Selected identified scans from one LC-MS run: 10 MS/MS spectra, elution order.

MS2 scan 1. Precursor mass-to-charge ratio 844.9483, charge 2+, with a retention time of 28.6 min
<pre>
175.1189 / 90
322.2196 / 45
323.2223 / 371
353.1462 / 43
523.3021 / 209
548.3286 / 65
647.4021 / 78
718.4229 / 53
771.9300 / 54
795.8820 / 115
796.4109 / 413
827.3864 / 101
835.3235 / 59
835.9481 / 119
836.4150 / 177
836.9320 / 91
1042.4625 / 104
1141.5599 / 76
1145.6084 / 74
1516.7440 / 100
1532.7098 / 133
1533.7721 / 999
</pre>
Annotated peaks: 175.1189 y1 | 1141.5599 y12 | 548.3286 b3 | 647.4021 b4 | 718.4229 b5 | 1145.6084 b10 | 835.9481 precursor-H2O++
First choice: (tmtpro)-GSVVAQGNGAPASNR (confidence 0.90)
Bond coverage: 5 of 14
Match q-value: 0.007
Organism: Homo sapiens

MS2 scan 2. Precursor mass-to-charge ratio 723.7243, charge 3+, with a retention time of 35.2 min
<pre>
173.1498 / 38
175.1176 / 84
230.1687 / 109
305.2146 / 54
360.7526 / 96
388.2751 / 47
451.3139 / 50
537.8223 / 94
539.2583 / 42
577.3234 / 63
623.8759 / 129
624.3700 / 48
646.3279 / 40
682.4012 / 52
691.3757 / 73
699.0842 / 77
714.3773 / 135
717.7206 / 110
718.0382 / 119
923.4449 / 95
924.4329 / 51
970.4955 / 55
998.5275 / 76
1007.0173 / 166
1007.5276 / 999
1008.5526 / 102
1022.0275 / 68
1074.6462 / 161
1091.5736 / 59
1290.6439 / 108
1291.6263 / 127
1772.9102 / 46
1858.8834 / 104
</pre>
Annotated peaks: 175.1176 y1 | 360.7526 y3++ | 1074.6462 y7 | 537.8223 y7++ | 623.8759 y9++ | 577.3234 b4 | 923.4449 b8 | 717.7206 precursor-H2O+++ | 718.0382 precursor-NH3+++ | 305.2146 cleaved tag
First choice: (tmtpro)-GSGASSGDTAPAADK(tmtpro)LR (confidence 0.90)
Bond coverage: 5 of 16
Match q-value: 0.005
Organism: Homo sapiens

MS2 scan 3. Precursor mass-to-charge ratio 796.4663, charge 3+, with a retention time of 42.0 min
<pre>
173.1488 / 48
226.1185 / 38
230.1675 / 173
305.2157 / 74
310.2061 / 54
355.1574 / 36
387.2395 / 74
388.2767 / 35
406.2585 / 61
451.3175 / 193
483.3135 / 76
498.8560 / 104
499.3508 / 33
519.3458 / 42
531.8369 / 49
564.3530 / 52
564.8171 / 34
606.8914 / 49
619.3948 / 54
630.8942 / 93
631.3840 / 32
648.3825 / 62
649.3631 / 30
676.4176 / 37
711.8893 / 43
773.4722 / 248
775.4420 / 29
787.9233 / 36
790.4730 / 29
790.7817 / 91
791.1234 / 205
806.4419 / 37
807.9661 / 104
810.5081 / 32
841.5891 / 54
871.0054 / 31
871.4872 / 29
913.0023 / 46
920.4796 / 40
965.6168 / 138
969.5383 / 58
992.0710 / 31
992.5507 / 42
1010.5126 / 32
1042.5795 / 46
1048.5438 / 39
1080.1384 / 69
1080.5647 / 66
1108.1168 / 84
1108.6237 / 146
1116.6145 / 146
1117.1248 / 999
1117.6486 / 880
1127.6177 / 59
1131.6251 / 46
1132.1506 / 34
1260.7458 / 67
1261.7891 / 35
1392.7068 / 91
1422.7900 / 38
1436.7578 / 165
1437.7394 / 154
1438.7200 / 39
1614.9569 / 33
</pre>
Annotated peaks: 451.3175 y1 | 619.3948 y3 | 310.2061 y3++ | 676.4176 y4 | 773.4722 y5 | 387.2395 y5++ | 1127.6177 y8 | 1422.7900 y11 | 711.8893 y11++ | 965.6168 b3 | 483.3135 b3++ | 531.8369 b4++ | 1260.7458 b6 | 630.8942 b6++ | 1614.9569 b9 | 807.9661 b9++ | 790.4730 precursor-H2O+++ | 790.7817 precursor-NH3+++ | 226.1185 int(GPA) | 355.1574 int(PQE) | 791.1234 precursor-NH3+++ iso1
First choice: (tmtpro)-K(tmtpro)VEPPTPQEPGPAK(tmtpro) (confidence 0.90)
Bond coverage: 7 of 13
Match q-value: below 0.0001

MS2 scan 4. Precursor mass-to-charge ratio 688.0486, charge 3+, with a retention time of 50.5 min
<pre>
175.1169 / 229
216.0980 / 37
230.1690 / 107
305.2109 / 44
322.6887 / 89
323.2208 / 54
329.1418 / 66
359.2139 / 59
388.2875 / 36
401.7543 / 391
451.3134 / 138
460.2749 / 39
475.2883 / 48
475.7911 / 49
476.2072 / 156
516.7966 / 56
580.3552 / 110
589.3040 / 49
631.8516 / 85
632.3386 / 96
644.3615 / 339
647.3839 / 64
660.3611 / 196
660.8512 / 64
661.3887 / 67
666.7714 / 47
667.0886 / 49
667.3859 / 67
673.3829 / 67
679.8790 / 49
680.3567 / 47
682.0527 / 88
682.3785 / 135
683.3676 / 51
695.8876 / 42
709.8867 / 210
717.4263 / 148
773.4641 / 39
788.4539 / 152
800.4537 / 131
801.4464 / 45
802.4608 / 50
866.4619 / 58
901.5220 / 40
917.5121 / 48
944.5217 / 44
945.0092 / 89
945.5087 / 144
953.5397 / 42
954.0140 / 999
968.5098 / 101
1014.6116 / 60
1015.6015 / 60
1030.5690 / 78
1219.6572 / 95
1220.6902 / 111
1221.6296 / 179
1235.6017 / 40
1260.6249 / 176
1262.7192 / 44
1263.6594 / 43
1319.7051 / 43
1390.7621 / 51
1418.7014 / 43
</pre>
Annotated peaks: 175.1169 y1 | 460.2749 y4 | 644.3615 y6 | 322.6887 y6++ | 800.4537 y8 | 1030.5690 y10 | 1260.6249 y12 | 401.7543 b4++ | 516.7966 b6++ | 631.8516 b8++ | 1319.7051 b9 | 660.3611 b9++ | 709.8867 b10++ | 944.5217 b15++ | 682.0527 precursor-H2O+++ | 682.3785 precursor-NH3+++ | 305.2109 cleaved tag
First choice: (tmtpro)-IRLDTETEGVPSTAIR (confidence 0.90)
Bond coverage: 7 of 15
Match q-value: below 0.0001

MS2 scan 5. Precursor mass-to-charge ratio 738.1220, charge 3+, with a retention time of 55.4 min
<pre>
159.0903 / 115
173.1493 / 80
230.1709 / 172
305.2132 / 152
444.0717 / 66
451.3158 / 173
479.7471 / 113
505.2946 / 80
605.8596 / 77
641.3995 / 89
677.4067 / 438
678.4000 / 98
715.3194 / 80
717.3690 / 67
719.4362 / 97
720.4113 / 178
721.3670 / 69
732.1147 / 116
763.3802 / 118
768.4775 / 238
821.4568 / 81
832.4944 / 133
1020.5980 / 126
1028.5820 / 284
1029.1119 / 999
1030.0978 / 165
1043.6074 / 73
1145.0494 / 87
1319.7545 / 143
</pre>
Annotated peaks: 451.3158 y1 | 677.4067 y3 | 641.3995 y6++ | 505.2946 b2 | 832.4944 b5 | 768.4775 b9++ | 732.1147 precursor-H2O+++ | 305.2132 cleaved tag
First choice: (tmtpro)-AEITLVATK(tmtpro)PEK(tmtpro) (confidence 0.99)
Bond coverage: 5 of 11
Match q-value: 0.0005
Organism: Homo sapiens

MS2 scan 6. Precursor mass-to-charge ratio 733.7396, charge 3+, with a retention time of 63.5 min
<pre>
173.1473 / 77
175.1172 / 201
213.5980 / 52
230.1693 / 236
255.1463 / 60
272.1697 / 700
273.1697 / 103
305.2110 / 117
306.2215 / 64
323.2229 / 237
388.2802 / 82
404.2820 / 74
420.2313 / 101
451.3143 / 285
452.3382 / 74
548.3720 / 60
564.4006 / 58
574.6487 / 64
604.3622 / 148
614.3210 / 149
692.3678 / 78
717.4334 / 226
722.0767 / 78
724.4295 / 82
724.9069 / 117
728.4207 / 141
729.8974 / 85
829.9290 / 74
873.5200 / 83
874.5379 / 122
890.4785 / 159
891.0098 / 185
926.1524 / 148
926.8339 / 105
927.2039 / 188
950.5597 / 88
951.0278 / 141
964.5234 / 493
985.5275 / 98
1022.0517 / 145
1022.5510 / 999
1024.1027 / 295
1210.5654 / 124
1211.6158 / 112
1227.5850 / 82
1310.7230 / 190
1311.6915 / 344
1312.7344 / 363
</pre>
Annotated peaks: 175.1172 y1 | 272.1697 y2 | 614.3210 y11++ | 692.3678 y13++ | 890.4785 y17++ | 420.2313 b1 | 604.3622 b3 | 717.4334 b4 | 873.5200 b6 | 964.5234 b16++ | 255.1463 y2-NH3 | 1210.5654 y11-NH3 | 891.0098 b15-H2O++ | 305.2110 cleaved tag
First choice: (tmtpro)-DALLVGVPAGSNPFREPR (confidence 0.90)
Bond coverage: 8 of 17
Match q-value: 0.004

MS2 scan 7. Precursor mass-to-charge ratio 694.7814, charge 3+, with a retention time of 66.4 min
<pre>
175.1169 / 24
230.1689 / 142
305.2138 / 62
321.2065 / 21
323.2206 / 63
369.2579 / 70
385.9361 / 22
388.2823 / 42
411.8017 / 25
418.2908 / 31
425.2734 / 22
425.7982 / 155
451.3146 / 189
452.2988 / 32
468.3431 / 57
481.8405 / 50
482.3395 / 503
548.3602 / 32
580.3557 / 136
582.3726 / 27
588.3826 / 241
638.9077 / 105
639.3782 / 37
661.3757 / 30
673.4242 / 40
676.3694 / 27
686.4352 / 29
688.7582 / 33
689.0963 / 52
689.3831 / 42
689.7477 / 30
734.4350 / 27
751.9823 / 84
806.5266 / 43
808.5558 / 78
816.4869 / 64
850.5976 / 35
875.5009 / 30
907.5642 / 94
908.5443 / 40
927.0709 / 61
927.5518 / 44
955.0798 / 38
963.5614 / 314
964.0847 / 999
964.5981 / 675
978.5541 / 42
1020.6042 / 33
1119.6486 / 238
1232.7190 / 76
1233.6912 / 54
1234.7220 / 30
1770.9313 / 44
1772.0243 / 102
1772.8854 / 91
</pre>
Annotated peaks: 451.3146 y1 | 580.3557 y2 | 806.5266 y4 | 907.5642 y5 | 1119.6486 y7 | 1232.7190 y8 | 673.4242 y9++ | 369.2579 b1++ | 850.5976 b2 | 425.7982 b2++ | 482.3395 b3++ | 588.3826 b5++ | 638.9077 b6++ | 751.9823 b8++ | 686.4352 b7-H2O++ | 689.0963 precursor-NH3+++ | 305.2138 cleaved tag
First choice: (tmtpro)-K(tmtpro)LLPDTILEK(tmtpro) (confidence 0.99)
Bond coverage: 7 of 9
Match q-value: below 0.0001

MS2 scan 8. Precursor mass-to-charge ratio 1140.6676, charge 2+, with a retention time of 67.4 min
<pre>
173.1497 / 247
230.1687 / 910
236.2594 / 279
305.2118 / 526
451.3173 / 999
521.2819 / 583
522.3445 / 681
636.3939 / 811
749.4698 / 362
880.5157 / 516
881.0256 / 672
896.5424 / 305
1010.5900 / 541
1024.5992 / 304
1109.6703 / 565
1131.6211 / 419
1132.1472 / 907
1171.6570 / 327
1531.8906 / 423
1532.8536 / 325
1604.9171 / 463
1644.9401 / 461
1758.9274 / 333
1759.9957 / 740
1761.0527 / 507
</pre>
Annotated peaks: 451.3173 y1 | 522.3445 y2 | 636.3939 y3 | 749.4698 y4 | 896.5424 y5 | 1024.5992 y6 | 1171.6570 y7 | 521.2819 b2 | 1010.5900 b4 | 1109.6703 b5 | 1644.9401 b9 | 1132.1472 precursor-NH3++ | 305.2118 cleaved tag
First choice: (tmtpro)-TDGK(tmtpro)VFQFLNAK(tmtpro) (confidence 0.99)
Bond coverage: 9 of 11
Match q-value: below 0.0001

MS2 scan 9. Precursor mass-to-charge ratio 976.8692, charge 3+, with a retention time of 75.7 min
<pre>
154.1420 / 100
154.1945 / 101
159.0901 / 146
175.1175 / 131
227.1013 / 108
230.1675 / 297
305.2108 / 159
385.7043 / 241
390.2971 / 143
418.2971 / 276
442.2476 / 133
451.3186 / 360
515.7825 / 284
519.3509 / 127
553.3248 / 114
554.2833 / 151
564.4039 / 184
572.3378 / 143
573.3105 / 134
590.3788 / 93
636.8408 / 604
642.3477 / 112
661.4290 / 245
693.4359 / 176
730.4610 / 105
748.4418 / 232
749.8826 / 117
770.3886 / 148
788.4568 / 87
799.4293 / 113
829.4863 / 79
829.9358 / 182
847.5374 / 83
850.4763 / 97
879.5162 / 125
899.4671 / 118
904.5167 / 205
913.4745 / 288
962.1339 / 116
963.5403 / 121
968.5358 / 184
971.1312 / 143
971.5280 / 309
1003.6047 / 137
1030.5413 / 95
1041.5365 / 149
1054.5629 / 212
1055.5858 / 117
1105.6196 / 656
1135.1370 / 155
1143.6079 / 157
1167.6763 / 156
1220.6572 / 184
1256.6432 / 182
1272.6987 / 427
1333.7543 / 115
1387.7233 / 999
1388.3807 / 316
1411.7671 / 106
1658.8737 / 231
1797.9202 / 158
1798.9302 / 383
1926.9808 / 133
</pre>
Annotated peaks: 175.1175 y1 | 1167.6763 y7 | 1797.9202 y13 | 899.4671 y13++ | 1041.5365 y16++ | 418.2971 b1 | 519.3509 b2 | 590.3788 b3 | 661.4290 b4 | 748.4418 b5 | 1003.6047 b8 | 390.2971 a1 | 159.0901 immonium W | 305.2108 cleaved tag
First choice: (tmtpro)-LTAASVGVQGSGWGWLGFNK(tmtpro)ER (confidence 0.90)
Bond coverage: 10 of 21
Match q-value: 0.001
Organism: Homo sapiens

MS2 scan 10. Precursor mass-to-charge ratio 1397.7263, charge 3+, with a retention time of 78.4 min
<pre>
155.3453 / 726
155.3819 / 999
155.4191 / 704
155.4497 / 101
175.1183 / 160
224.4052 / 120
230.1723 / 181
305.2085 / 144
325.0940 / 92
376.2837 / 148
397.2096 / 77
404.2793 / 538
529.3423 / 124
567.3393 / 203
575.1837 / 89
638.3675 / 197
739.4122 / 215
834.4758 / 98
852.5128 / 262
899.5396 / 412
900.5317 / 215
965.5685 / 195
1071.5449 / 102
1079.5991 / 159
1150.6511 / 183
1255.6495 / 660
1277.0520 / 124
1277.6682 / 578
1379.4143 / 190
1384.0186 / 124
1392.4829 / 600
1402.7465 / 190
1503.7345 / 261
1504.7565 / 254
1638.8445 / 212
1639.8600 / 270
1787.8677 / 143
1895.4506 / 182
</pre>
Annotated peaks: 175.1183 y1 | 529.3423 y4 | 899.5396 y7 | 1255.6495 y11 | 1402.7465 y12 | 404.2793 b1 | 567.3393 b2 | 638.3675 b3 | 739.4122 b4 | 852.5128 b5 | 1150.6511 b8 | 1638.8445 b13 | 376.2837 a1 | 1639.8600 b13 iso1
First choice: (tmtpro)-VYATILNAGTNTDGFK(tmtpro)EQGVTFPSGDIQEQLIR (confidence 0.90)
Bond coverage: 12 of 32
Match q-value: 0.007
Organism: Homo sapiens

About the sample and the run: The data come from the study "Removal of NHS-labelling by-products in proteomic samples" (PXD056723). Species in the dataset: Homo sapiens and Bos taurus. Recorded for this sample: strain: Expi293; material: cell line tryptic peptides; treatment: Tris quench. The peptides result from digestion with trypsin. Setup: Orbitrap Ascend, HCD.